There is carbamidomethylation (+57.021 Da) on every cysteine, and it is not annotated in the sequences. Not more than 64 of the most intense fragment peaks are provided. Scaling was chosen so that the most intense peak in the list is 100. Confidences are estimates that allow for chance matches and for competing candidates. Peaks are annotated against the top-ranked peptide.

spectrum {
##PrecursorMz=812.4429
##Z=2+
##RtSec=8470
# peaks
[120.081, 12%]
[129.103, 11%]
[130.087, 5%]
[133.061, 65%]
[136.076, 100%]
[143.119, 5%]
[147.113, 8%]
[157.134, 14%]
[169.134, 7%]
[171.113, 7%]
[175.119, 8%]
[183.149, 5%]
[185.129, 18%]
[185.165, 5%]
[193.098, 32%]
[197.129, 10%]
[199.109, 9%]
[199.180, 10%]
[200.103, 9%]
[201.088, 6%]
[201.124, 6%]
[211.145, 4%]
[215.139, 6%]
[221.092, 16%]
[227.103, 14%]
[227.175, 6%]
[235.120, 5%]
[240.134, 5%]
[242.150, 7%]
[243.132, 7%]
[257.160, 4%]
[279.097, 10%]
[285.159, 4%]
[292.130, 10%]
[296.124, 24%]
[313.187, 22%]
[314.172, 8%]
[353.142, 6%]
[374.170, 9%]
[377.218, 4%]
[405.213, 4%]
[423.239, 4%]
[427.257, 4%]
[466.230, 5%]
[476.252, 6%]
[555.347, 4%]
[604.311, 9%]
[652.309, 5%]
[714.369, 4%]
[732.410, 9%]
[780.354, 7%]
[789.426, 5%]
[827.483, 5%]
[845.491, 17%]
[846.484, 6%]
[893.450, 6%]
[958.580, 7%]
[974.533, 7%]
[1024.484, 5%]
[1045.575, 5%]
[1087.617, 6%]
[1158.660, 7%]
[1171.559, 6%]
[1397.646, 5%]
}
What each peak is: 133.061 [y1 +N] | 296.124 [y2 +Y] | 353.142 [y3 +G] | 466.230 [y4 +L] | 185.129 [b2 +IA] | 313.187 [b3 +Q] | 476.252 [b4 +Y] | 604.311 [b5 +Q] | 732.410 [b6 +K] | 845.491 [b7 +I] | 958.580 [b8 +I] | 1087.617 [b9 +E] | 1158.660 [b10 +A] | 279.097 [y2-NH3] | 827.483 [b7-H2O] | 157.134 [a2] | 143.119 [int. LG-CO] | 171.113 [int. LG] | 193.098 [int. GY-CO] | 200.103 [int. AQ] | 201.088 [int. EA] | 215.139 [int. IE-CO] | 221.092 [int. GY] | 242.150 [int. ALG] | 243.132 [int. IE] | 257.160 [int. QK] | 292.130 [int. QY] | 314.172 [int. IEA] | 405.213 [int. ALGY] | 427.257 [int. IIEA] | 136.076 [imm. Y]
Possible peptides:
  IAQYQKIIEALGYN - 99%
Modified residues: none
Chemical formula: C75H118N18O22
Theoretical neutral mass: 1622.8668 Da
Mass error: +2.7 ppm
Explained intensity: 68%
Bond coverage: 12 of 13
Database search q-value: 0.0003
Taxon: Caenorhabditis elegans
Measured neutral mass: 1622.871 Da
Stretches of unproven order: I1-A2
Another precursor seems to contribute: IIPEFMIQGGDFTR, 2+, precursor 812.42. Ions: 175.119 [y1] | 227.175 [b2] | 423.239 [y3] | 652.309 [y6] | 893.450 [y8] | 1024.484 [y9] | 1171.559 [y10] | 1397.646 [y12]

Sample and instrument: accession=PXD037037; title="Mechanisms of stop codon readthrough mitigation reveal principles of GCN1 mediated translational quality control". Species listed for the study: Caenorhabditis elegans and Homo sapiens. Proteolytic enzyme: trypsin. The measurements used Q Exactive HF as the mass spectrometer and HCD for fragmentation.